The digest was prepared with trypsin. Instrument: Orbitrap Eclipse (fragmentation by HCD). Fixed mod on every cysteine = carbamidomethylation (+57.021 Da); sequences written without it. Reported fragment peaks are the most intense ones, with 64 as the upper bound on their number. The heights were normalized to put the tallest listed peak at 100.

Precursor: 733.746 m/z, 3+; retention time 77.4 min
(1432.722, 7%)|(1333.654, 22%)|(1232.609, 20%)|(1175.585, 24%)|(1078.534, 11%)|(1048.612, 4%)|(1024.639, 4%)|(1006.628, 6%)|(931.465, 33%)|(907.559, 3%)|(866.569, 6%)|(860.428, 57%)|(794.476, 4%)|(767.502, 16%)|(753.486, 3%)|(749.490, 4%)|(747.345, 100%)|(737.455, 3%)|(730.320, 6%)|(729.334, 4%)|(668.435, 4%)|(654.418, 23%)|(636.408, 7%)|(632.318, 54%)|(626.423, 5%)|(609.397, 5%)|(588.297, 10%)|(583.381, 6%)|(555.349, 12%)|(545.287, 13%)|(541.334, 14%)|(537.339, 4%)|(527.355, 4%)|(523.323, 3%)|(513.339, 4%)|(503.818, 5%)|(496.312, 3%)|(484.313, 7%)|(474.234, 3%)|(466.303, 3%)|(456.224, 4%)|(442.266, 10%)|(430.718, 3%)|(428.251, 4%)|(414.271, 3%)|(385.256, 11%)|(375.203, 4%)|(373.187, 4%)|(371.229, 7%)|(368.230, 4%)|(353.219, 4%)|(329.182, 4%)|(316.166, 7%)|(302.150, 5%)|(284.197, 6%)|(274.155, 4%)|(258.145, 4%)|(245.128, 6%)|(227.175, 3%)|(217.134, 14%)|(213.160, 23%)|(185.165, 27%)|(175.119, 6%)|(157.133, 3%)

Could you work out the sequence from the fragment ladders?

Precursor record: m/z 733.746 | charge 3+ | neutral mass 2198.216 Da.

y series | from C-terminus | start H2O + H+ (19.018):
y1 175.119: +156.101 = R
y3 385.256: +210.137 = a gap (could be L/I + P, in either order)
y4 545.287: +160.031 = C(+57.02)
y5 632.318: +87.031 = S
y6 747.345: +115.027 = possibly D
y7 860.428: +113.083 = L/I
y8 931.465: +71.037 = A
y9 1078.534: +147.069 = F
y10 1175.585: +97.051 = P
y11 1232.609: +57.024 = G
y12 1333.654: +101.045 = T
y13 1432.722: +99.068 = V
Delta mass, final y ion to intact peptide (MH+): 766.50 = a stretch that the mass alone does not identify

b ladder from the N-terminus, baseline proton = 1.007:
b2 213.160: +212.153 = a gap (could be L/I + V, in either order)
b3 284.197: +71.037 = A
b4 371.229: +87.032 = S
b5 428.251: +57.022 = G
b6 541.334: +113.083 = L/I
b7 654.418: +113.084 = L/I
b8 767.502: +113.084 = L/I
b9 866.569: +99.067 = V
b11 1024.639: +158.070 = a gap (could be A + S, or G + T, in either order)

Partial sequence: {212.153}ASGLLLVTGPFAL{115.027}SC{210.137}R. L = Leu or Ile.

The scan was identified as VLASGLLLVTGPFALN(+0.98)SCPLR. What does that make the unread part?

212.153 = VL (calculated 212.152)
115.027 = N(+0.98) (calculated 115.027)
210.137 = PL (calculated 210.137)
Total: 2198.213 Da calculated, 2198.216 Da from the precursor.

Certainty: 99%
Annotated peaks:
175.12 y1
385.26 y3
545.29 y4
632.32 y5
747.35 y6
860.43 y7
430.72 y7++
931.47 y8
1078.53 y9
1175.59 y10
588.30 y10++
1232.61 y11
1333.65 y12
1432.72 y13
213.16 b2
284.20 b3
371.23 b4
428.25 b5
541.33 b6
654.42 b7
767.50 b8
866.57 b9
1024.64 b11
368.23 y3-NH3
729.33 y6-H2O
730.32 y6-NH3
353.22 b4-H2O
523.32 b6-H2O
636.41 b7-H2O
749.49 b8-H2O
1006.63 b11-H2O
185.17 a2
513.34 a6
626.42 a7
217.13 PF-CO internal
227.18 LL internal
245.13 PF internal
258.15 SGL internal
302.15 GPF internal
316.17 PFA internal
329.18 LASG internal
373.19 GPFA internal